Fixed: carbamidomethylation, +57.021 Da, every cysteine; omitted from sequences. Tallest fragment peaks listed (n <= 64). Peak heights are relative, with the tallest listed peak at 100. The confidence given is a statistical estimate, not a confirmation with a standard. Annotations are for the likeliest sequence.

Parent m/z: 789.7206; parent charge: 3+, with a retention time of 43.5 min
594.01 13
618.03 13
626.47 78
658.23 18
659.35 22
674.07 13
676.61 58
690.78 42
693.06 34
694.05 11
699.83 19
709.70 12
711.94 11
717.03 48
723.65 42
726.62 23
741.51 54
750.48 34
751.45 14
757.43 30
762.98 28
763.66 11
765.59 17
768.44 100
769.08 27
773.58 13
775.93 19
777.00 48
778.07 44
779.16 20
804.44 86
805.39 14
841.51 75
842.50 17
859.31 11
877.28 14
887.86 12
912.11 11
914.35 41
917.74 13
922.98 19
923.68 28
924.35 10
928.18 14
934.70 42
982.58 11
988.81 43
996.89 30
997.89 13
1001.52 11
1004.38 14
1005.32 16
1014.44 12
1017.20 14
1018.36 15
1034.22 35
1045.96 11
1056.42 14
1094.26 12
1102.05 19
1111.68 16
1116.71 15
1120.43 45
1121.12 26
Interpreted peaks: none made
Candidates, best first: no peptide assigned
Measured neutral mass: 2366.140 Da

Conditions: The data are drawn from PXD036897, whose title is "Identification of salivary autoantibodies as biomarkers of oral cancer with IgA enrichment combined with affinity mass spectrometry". Taxonomy: Homo sapiens. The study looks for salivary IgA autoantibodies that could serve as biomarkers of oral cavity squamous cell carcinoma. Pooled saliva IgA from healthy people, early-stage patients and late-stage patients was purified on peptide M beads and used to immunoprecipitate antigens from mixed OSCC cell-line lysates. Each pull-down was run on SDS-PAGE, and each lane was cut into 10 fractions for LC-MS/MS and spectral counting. The sample: run type: fraction series; strain: OECM-1 and SCC4 cell lysate (mixed); material: antigens immunoprecipitated with salivary IgA; treatment: pull-down with pooled salivary IgA (peptide M beads); extract: SDS-PAGE in-gel tryptic digest; fraction: gel slice 05. Digestion: trypsin. Instrument: LTQ Orbitrap XL, CID. Fragment masses are of low resolution, good to about 0.5 m/z.